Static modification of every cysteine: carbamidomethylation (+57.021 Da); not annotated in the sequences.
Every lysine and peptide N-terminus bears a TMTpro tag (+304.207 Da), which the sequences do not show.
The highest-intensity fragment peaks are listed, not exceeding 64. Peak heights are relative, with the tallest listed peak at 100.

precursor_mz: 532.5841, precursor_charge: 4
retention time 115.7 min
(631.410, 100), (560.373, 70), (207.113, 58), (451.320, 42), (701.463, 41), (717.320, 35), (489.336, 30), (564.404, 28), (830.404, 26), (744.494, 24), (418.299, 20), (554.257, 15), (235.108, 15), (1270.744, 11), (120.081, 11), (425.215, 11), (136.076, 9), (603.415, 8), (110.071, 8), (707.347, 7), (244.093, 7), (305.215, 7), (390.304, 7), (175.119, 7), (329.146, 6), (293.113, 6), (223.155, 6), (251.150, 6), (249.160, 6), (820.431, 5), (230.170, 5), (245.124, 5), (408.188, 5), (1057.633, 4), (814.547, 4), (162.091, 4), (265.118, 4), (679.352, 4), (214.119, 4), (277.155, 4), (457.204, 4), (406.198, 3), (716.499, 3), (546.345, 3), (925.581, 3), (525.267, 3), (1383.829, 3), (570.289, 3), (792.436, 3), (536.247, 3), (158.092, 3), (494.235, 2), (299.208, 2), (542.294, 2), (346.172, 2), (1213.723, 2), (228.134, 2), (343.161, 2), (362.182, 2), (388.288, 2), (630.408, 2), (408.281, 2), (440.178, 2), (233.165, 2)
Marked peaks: y1 +K 451.320; y2 +I 564.404; y3 +H 701.463; y4 +I 814.547; y6 +DQ 1057.633; y8 +GV 1213.723; y9 +G 1270.744; y10 +L 1383.829; b1 +L 418.299; b2 +A 489.336; b3 +A 560.373; b4 +A 631.410; b5 +I 744.494; y5-NH3 925.581; a1 390.304; a4 603.415; a5 716.499; internal AAA 214.119; internal IH-CO 223.155; internal LGG 228.134; internal DQ 244.093; internal IH 251.150; internal GGVD 329.146; internal VDQ 343.161; internal DQIH 494.235; immonium H 110.071; whole tag 305.215
Best match: LAAAILGGVDQIHIK
P(correct): 0.99
Other contenders: none
PTMs: only the fixed ones | Molecular formula: C85[13C]14H169N21[15N]4O25 | Theoretical neutral mass: 2126.3073 Da | Precursor error: +0.0 ppm | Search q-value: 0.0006

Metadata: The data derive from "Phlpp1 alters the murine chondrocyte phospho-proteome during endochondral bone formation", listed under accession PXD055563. The sample was taken from Mus musculus. Conditions of this sample: material: chondrocytes; extract: total protein (unenriched); fraction: 12. Enzyme: trypsin. Analysis was carried out on Orbitrap Fusion Lumos.